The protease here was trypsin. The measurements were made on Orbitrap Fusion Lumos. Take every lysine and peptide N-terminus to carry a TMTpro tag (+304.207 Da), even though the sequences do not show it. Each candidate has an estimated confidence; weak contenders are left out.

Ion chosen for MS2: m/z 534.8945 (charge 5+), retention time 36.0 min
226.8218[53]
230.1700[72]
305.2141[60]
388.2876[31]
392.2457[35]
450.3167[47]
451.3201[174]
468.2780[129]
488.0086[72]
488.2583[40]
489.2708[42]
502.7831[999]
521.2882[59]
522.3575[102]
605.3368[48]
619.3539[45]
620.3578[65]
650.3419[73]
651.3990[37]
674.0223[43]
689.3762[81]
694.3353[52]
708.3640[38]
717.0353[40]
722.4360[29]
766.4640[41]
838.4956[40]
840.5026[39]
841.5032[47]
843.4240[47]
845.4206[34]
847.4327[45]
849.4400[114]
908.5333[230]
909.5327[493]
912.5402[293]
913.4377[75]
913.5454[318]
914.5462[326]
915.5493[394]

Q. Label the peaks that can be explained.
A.
y(1) 451.32
y(2) 522.36
y(3) 651.40
y(4) 722.44
y(13)^3 689.38
b(1) 468.28
b(2) 605.34
b(9)^2 694.34
b(11)^3 650.34
b(12)^3 674.02
b(13)^3 717.04
intact tag 305.21

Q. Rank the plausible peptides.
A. YHPDRNQGDKEAEAK, probability 0.99